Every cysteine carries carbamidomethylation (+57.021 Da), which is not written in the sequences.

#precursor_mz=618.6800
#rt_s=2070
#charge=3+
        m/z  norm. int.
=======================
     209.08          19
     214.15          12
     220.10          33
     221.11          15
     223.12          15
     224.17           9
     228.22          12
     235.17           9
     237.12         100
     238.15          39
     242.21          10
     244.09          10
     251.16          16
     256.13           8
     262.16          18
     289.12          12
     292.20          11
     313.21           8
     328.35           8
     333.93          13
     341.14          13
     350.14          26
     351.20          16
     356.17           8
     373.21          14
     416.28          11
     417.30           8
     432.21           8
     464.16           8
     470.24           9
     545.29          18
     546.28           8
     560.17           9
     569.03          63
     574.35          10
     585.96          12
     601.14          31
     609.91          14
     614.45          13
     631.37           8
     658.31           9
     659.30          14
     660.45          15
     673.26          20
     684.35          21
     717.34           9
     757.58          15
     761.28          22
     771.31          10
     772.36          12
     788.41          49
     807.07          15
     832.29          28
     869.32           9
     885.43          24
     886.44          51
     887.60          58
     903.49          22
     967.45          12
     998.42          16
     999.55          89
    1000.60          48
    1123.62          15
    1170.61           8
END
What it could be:
* KIVNATGPWVDQLREK	99%
Elemental formula: C83H136N24O24 | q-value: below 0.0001 | Protein match: Aerobic glycerol-3-phosphate dehydrogenase (glpD, P18158) | Species: Bacillus subtilis | Residues whose order the peaks leave open: K1-I2, A5-T6, P8-W9, R14-K16
Ion assignments: a2 at 214.15 | b4²⁺ at 228.22 | b2 at 242.21 | a3 at 313.21 | b3 at 341.14 | y3 at 432.21 | y4 at 545.29 | y4+i at 546.28 | y9²⁺ at 585.96 | y10²⁺ at 614.45 | y5 at 673.26 | b7 at 684.35 | y13²⁺ at 757.58 | y6 at 788.41 | y14²⁺ at 807.07 | y7 at 887.60 | b9 at 967.45 | y9 at 1170.61

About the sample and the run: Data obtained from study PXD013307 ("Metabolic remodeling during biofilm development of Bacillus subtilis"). Sample organism: Bacillus subtilis subsp. subtilis NCIB 3610 = ATCC 6051 = DSM 10. Experimental condition: strain: NCIB 3610; material: pellicle biofilm cells; time: 28 h. The protein sample was treated with trypsin for digestion. The peptide ions were fragmented by HCD. Fragments were measured at unit resolution, so match them within 0.5 m/z.